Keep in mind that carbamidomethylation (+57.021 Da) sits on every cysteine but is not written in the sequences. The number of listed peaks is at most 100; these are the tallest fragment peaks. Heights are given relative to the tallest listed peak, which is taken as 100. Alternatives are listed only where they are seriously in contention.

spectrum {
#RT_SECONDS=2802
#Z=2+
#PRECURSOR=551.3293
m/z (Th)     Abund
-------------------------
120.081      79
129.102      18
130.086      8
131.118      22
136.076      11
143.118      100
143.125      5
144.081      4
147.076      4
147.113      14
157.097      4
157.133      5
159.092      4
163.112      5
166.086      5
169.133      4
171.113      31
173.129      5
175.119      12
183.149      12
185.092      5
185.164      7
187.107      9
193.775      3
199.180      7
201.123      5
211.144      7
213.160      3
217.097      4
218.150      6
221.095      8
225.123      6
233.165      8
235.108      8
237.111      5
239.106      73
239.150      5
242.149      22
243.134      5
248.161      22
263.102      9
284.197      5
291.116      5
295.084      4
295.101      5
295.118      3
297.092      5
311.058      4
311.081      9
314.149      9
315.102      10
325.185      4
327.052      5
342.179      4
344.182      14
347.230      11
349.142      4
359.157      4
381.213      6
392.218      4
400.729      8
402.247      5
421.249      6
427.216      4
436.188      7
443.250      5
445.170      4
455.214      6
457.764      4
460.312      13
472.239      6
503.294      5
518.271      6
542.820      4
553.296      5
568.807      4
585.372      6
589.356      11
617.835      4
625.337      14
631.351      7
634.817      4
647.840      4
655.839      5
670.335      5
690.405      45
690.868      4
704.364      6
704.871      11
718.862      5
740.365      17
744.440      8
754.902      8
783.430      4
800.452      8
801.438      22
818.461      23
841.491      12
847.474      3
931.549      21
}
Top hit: GILQTELVTK
Confidence: very strong
Mods: none | Elemental formula: C49H88N12O16 | Calculated mass: 1100.6441 Da | Explained intensity: 38% | Bonds covered: 8 of 9 | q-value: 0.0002 | Protein's organism: Homo sapiens | Order taken from the database: G1-I2
Fragment assignments: 129.102 is y1-H2O, 130.086 is y1-NH3, 143.118 is a2, 147.113 is y1, 171.113 is b2, 248.161 is y2, 284.197 is b3, 344.182 is TEL internal, 347.230 is y3, 359.157 is QTE internal, 400.729 is y7-H2O++, 443.250 is TELV internal, 457.764 is y8-NH3++, 460.312 is y4, 472.239 is LQTE internal, 542.820 is prec-NH3++, 589.356 is y5, 690.405 is y6, 800.452 is y7-H2O, 801.438 is y7-NH3, 818.461 is y7, 931.549 is y8

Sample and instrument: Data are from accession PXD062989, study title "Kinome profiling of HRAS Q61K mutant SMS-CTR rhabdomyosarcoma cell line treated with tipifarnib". The sample was prepared from Homo sapiens. Sample details: strain: SMS-CTR; material: rhabdomyosarcoma cell line; genotype: HRAS Q61K mutant; extract: multiplexed kinase inhibitor bead enrichment. Protease: trypsin. Tandem mass spectra were obtained on Q Exactive HF by means of HCD fragmentation.